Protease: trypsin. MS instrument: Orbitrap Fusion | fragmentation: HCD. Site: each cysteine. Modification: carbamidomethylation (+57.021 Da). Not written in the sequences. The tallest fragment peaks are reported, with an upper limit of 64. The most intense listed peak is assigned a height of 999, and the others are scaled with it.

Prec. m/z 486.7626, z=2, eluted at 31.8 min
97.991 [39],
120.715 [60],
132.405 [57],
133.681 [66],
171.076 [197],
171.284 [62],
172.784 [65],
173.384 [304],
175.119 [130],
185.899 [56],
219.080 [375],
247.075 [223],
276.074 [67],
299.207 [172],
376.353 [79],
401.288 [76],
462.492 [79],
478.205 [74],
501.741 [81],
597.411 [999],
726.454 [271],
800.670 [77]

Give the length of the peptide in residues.
Length: 8 residues.

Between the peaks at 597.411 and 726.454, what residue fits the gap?
That is a gap of 129.043, so it matches glutamate (E) (residue mass 129.043).

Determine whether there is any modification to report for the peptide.
No modifications to list.

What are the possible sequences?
{"DMEPVLIR": "98%"}

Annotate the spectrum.
mz,ion
175.119,y1
401.288,y3
597.411,y5
299.207,y5²⁺
726.454,y6
247.075,b2
219.080,a2